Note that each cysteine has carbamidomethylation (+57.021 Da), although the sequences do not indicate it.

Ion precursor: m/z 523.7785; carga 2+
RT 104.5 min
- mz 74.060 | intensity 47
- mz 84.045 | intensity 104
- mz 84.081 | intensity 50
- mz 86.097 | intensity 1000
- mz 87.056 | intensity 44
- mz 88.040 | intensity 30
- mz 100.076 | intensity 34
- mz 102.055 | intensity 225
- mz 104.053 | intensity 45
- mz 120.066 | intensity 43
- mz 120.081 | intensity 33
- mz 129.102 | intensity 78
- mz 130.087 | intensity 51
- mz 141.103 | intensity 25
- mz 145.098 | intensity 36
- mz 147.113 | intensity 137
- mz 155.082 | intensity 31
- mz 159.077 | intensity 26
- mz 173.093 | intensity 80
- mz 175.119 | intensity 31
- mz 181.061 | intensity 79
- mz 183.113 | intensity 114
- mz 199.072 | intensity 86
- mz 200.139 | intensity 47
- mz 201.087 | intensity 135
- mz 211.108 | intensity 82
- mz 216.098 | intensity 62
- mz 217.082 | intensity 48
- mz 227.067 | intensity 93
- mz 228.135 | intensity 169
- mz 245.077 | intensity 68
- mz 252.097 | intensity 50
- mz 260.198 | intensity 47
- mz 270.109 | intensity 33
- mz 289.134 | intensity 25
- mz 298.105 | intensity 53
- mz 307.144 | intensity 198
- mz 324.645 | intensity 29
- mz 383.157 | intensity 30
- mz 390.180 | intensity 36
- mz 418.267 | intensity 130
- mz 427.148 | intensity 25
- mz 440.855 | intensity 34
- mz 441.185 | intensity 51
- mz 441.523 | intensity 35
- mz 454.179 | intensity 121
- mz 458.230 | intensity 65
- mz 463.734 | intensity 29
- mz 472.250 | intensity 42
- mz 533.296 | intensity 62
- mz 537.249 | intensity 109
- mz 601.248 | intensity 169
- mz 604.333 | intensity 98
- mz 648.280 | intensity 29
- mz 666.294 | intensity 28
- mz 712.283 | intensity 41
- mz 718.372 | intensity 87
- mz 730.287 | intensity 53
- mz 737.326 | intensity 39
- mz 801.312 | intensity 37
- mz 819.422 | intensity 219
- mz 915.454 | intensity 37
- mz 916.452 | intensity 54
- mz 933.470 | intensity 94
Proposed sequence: INTNADGTIK
Estimated probability: 55%
Other contenders: LNTNADGTIK 35%; LNTNADGTLK 5%
Neutral mass: 1045.542 Da
Fragment assignments (best match): 147.113 is y1 +K | 260.198 is y2 +I | 418.267 is y4 +GT | 533.296 is y5 +D | 604.333 is y6 +A | 718.372 is y7 +N | 819.422 is y8 +T | 933.470 is y9 +N | 228.135 is b2 +IN | 129.102 is y1-H2O | 130.087 is y1-NH3 | 915.454 is y9-H2O | 916.452 is y9-NH3 | 458.230 is y9-H2O²⁺ | 211.108 is b2-NH3 | 200.139 is a2 | 159.077 is int. GT | 216.098 is int. NT | 74.060 is Imm-T | 84.081 is Imm-K-NH3 | 86.097 is Imm-L/I | 87.056 is Imm-N | 88.040 is Imm-D

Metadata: Recorded for this sample: organism: Helicobacter pylori. The protease here was trypsin.